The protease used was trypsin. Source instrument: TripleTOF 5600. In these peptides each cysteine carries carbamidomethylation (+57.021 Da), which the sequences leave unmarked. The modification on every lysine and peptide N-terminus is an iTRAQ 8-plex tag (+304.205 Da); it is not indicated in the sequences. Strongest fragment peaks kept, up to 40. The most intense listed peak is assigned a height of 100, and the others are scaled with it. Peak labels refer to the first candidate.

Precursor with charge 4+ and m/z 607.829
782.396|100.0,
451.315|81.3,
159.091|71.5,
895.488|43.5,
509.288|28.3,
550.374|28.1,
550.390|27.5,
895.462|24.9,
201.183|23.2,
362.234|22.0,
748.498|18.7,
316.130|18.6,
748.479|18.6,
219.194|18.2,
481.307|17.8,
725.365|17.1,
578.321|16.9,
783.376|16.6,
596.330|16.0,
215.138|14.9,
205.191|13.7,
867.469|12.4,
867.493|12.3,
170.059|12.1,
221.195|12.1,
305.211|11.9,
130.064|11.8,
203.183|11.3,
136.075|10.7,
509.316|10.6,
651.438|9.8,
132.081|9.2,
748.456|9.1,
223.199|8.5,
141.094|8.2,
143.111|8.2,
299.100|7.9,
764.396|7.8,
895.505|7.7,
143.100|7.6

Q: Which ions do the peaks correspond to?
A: y_1 +K 451.315; y_2 +V 550.390; y_3 +T 651.438; y_4 +P 748.479; b_1 +G 362.234; b_3 +FS 596.330; b_4 +E 725.365; b_5 +G 782.396; b_6 +L 895.488; b_3-H2O 578.321; b_5-H2O 764.396; a_2 481.307; WE internal 316.130; W immonium 159.091; whole tag 305.211

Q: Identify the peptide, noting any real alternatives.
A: GFSEGLWEIENNPTVK
Match probability: 99%

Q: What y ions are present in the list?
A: y1, y2, y3 and y4.

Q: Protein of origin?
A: PWWP domain-containing protein (HDGF, A0ABI7X5Q9), residues 124 to 139.

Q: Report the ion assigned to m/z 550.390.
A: The peak at m/z 550.390 comes from y_2, that is, the last 2 residues (VK), charge 1+.